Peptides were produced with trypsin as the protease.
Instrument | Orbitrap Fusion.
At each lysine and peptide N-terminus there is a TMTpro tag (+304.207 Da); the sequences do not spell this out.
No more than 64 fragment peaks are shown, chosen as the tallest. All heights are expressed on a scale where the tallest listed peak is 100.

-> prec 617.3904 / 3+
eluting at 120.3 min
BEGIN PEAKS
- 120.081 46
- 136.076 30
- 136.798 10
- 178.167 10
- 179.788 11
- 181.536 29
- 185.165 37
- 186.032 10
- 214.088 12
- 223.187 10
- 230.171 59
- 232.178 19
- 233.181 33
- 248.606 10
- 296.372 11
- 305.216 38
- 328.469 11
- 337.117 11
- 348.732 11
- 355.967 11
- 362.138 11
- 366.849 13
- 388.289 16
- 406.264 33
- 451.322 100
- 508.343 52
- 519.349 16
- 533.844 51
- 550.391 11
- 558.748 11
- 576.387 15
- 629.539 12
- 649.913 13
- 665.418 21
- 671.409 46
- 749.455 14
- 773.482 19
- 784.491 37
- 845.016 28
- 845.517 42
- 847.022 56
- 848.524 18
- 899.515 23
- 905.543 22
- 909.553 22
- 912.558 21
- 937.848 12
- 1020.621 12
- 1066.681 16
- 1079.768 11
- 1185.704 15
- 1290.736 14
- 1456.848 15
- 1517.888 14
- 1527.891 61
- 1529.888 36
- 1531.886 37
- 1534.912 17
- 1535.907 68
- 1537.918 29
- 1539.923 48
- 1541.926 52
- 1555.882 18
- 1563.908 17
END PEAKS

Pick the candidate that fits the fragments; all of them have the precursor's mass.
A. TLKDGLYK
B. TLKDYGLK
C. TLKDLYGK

Chosen: C (TLKDLYGK).

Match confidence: very high
Interpreted peaks: {"y1": 451.322, "y2": 508.343, "b4++": 533.844, "y3": 671.409, "intact tag": 305.216, "y4": 784.491, "b1": 406.264, "Y immonium": 136.076, "y5": 899.515, "b4": 1066.681, "b2": 519.349}